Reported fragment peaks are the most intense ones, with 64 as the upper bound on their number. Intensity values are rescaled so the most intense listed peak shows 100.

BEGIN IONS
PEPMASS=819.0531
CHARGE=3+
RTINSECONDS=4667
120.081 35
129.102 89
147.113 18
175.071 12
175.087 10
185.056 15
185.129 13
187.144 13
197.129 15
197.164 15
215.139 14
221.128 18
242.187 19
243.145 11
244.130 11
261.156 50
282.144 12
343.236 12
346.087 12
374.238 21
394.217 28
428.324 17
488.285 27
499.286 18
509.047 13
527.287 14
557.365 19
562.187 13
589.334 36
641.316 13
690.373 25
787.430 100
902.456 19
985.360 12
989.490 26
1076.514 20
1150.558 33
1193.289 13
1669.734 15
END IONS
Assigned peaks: {"y1": 147.113, "y2": 261.156, "y3": 374.238, "y4": 488.285, "y5": 589.334, "y6": 690.373, "y7": 787.430, "y7(2+)": 394.217, "y8": 902.456, "y9": 989.490, "y10": 1076.514, "b2": 242.187, "b3": 343.236, "b5": 557.365, "b10": 1150.558, "y1-H2O": 129.102, "y2-H2O": 243.145, "y2-NH3": 244.130, "int. SS": 175.071, "int. IT-CO": 187.144, "int. IT-H2O": 197.129, "int. IT": 215.139, "immonium F": 120.081}
Best candidate: KITLTFESDDNDSSDPTTNINK
Match confidence: 99%
PTMs: none; Elemental formula: C102H163N27O43; Calculated mass: 2454.1398 Da; Error: -1.0 ppm; Matched intensity: 74%; Bond coverage: 14 of 21; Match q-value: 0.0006; Measured neutral mass: 2454.137 Da; Order not shown by the fragments: K1-I2, L4-T5, F6-D10, N11-D12

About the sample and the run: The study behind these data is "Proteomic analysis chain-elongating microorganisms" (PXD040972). The sample: organism: Clostridium kluyveri-dominated enrichment culture; material: cell pellet; medium: mineral medium. The enzyme used for digestion was trypsin. Peptides were fragmented with HCD and the spectra were recorded on Q Exactive.